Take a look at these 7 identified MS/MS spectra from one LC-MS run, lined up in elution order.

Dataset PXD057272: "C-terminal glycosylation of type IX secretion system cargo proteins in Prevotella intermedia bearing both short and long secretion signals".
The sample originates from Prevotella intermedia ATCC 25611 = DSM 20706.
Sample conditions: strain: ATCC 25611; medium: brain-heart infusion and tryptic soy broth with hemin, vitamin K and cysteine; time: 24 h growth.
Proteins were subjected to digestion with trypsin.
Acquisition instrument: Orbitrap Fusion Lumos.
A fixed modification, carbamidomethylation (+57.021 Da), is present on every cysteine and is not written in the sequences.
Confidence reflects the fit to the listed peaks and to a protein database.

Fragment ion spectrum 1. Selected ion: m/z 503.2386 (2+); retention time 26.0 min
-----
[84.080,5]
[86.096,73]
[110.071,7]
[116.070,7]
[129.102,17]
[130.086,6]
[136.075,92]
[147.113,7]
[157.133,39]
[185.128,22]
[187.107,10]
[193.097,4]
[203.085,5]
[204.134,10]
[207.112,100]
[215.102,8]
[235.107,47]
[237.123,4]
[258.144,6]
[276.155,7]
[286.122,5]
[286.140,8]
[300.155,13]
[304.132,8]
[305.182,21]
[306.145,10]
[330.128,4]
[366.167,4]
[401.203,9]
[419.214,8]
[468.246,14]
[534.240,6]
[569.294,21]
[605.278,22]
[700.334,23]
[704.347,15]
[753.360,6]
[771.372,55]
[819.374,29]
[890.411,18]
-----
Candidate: AYAMTYTGK (confident)
Molecular formula: C45H68N10O14S
Mass error: -1.1 ppm
Explained intensity: 60%
Measured neutral mass: 1004.463 Da
Peak identities: 207.112 -> a2, 136.075 -> imm(Y), 771.372 -> y7, 235.107 -> b2, 700.334 -> y6, 569.294 -> y5, 305.182 -> y3, 129.102 -> y1-H2O, 468.246 -> y4, 306.145 -> b3, 204.134 -> y2, 187.107 -> y2-NH3, 304.132 -> internal AMT, 147.113 -> y1, 753.360 -> y7-H2O, 130.086 -> y1-NH3, 286.122 -> internal AMT-H2O, 84.080 -> imm(K-NH3), 203.085 -> internal AM, 366.167 -> internal TYT

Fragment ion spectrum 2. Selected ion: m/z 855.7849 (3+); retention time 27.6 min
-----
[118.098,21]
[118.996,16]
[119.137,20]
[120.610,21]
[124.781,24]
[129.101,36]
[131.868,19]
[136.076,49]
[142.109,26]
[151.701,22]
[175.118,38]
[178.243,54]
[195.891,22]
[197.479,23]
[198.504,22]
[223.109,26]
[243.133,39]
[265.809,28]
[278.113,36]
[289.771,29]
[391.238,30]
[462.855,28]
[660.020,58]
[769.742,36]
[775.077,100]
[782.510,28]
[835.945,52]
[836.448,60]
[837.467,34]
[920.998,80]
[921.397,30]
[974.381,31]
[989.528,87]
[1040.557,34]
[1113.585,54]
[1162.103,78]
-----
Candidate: IEPFTHAVHAVRPHQGQIETAAR (fairly confident)
Molecular formula: C113H177N37O32
Mass error: -1.2 ppm
Explained intensity: 42%
Measured neutral mass: 2564.333 Da
Peak identities: 775.077 -> y21+++, 989.528 -> y18++, 920.998 -> y17++, 1162.103 -> y21++, 836.448 -> y15++ isotope, 1113.585 -> y20++, 835.945 -> y15++, 243.133 -> b2, 175.118 -> y1

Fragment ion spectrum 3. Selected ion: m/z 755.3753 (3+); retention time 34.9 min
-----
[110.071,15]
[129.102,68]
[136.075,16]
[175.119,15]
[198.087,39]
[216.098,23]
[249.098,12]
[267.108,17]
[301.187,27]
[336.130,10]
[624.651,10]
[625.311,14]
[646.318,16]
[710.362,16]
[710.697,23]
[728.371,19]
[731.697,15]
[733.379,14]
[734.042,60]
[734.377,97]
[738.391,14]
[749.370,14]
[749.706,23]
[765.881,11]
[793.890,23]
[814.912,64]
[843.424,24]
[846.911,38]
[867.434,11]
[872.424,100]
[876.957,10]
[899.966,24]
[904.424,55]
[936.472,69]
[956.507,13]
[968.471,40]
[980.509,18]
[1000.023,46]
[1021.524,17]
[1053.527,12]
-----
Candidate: ASGLKDYNTNRIEIGFM(+15.99)YR (fairly confident)
Molecular formula: C99H154N28O31S
Mass error: -0.7 ppm
Explained intensity: 64%
Measured neutral mass: 2263.104 Da
Peak identities: 872.424 -> y14-CH4SO++, 734.377 -> prec-CH4SO+++ isotope, 936.472 -> y15-CH4SO++, 814.912 -> y13-CH4SO++, 734.042 -> prec-CH4SO+++, 904.424 -> y14++, 968.471 -> y15++, 198.087 -> b3-H2O, 846.911 -> y13++, 749.706 -> prec-NH3+++, 216.098 -> b3, 1021.524 -> y17-CH4SO++, 136.075 -> imm(Y), 175.119 -> y1, 731.697 -> y18+++, 738.391 -> y6-CH4SO, 625.311 -> y5-CH4SO, 749.370 -> prec-H2O+++, 1053.527 -> y17++, 867.434 -> y7-CH4SO

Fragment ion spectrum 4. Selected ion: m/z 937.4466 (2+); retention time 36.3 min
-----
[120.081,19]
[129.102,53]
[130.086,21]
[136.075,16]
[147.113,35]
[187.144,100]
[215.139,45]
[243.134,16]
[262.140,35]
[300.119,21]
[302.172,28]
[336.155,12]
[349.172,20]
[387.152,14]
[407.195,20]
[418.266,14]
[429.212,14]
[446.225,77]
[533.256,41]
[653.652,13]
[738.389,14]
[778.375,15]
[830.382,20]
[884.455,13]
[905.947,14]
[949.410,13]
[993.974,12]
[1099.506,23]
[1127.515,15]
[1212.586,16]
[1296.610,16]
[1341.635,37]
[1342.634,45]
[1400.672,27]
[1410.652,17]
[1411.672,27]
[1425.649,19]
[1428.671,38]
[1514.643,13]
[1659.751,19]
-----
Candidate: TLSFESYRDLESPSDK (confident)
Molecular formula: C81H124N20O31
Mass error: +2.4 ppm
Explained intensity: 80%
Measured neutral mass: 1872.879 Da
Peak identities: 187.144 -> a2, 446.225 -> y4, 129.102 -> y1-H2O, 215.139 -> b2, 1342.634 -> b11 isotope, 533.256 -> y5, 1428.671 -> b12, 1341.635 -> b11, 147.113 -> y1, 262.140 -> y2, 302.172 -> b3, 1400.672 -> a12, 1099.506 -> b9, 130.086 -> y1-NH3, 300.119 -> internal PSD, 349.172 -> y3, 830.382 -> y14++, 1659.751 -> y14, 120.081 -> imm(F), 1425.649 -> y12, 1410.652 -> b12-H2O, 136.075 -> imm(Y), 243.134 -> internal LE, 1296.610 -> y11, 1212.586 -> b10, 387.152 -> internal SPSD

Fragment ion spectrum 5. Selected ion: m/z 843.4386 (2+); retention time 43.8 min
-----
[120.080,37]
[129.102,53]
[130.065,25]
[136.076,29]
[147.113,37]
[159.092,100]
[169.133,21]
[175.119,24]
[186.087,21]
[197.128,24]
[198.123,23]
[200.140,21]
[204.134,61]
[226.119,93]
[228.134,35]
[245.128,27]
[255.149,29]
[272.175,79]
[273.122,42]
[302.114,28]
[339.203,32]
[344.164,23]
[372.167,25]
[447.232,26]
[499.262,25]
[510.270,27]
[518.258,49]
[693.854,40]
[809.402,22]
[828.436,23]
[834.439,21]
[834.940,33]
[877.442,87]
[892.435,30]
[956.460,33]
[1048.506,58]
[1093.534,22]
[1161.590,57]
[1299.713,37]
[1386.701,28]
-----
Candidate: WLPQLGNPYVANADK (fairly confident)
Molecular formula: C78H116N20O22
Mass error: +3.2 ppm
Explained intensity: 45%
Measured neutral mass: 1684.863 Da
Peak identities: 159.092 -> imm(W), 877.442 -> y8, 272.175 -> a2, 1048.506 -> y10, 1161.590 -> y11, 129.102 -> y1-H2O, 518.258 -> y5, 693.854 -> y13++, 147.113 -> y1, 339.203 -> internal LPQ, 136.076 -> imm(Y), 1386.701 -> y13, 510.270 -> internal PQLGN

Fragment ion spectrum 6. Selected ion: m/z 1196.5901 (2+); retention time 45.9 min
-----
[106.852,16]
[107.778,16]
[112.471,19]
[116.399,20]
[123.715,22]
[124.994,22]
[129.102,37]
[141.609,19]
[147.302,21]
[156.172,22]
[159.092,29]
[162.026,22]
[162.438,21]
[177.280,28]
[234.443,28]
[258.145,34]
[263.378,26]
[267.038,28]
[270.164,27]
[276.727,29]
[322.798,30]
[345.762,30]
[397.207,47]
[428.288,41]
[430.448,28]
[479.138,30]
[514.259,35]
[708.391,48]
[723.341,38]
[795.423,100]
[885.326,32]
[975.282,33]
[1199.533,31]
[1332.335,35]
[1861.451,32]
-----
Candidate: TGVVDHNPYESWLVSPTLSYK (fairly confident)
Molecular formula: C110H162N26O34
Mass error: -3.8 ppm
Explained intensity: 34%
Measured neutral mass: 2391.166 Da
Peak identities: 795.423 -> y7, 708.391 -> y6, 397.207 -> y3, 723.341 -> b7, 129.102 -> y1-H2O, 258.145 -> b3, 1199.533 -> b11, 159.092 -> imm(W)

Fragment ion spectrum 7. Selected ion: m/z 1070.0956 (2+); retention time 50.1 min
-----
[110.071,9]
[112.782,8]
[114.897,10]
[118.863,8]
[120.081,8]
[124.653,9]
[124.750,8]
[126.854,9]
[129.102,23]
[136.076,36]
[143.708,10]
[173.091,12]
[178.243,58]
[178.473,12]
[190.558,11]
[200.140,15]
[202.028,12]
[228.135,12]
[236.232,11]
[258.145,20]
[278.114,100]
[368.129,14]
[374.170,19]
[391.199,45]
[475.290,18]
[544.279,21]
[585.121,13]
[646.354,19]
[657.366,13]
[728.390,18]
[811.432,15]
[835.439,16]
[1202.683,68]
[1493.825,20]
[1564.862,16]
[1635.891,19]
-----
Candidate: YNIIAAYKPFEGLIATVQK (fairly confident)
Molecular formula: C102H159N23O27
Mass error: -0.4 ppm
Explained intensity: 66%
Organism: Prevotella intermedia
Measured neutral mass: 2138.177 Da
Peak identities: 278.114 -> b2, 1202.683 -> y11, 391.199 -> b3, 136.076 -> imm(Y), 129.102 -> y1-H2O, 544.279 -> internal PFEGL, 258.145 -> y2-NH3, 1493.825 -> y13, 1635.891 -> y15, 646.354 -> b6, 374.170 -> b3-NH3, 475.290 -> y4, 1564.862 -> y14, 200.140 -> internal NI-CO, 657.366 -> y12-NH3++, 228.135 -> internal NI, 173.091 -> internal AT, 120.081 -> imm(F)